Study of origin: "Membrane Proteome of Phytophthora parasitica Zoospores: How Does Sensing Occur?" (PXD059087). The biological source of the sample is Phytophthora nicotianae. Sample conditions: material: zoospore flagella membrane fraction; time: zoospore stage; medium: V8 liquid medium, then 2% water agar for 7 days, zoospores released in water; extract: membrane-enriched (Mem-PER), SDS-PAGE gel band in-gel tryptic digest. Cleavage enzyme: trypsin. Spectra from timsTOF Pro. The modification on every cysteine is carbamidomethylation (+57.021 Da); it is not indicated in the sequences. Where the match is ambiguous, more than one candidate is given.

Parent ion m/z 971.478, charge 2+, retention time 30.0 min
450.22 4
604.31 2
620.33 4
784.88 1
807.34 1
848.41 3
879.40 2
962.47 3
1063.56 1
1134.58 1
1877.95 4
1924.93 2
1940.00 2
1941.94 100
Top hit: VFGAGATGM(ox)AWSAVAVSESK [0.90]
Modifications: oxidation on M9
Bond coverage: 6 of 19
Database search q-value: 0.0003
Stretches of unproven order: V1-F2, G3-T7, G8-M9, W11-V14, A15-V16, S17-K20
Marked peaks:
* 450.22 = y4+
* 604.31 = b7+
* 620.33 = y6+
* 848.41 = y18++
* 879.40 = b10+
* 962.47 = precursor-H2O++
* 1063.56 = y10+
* 1134.58 = y11+
* 1941.94 = precursor+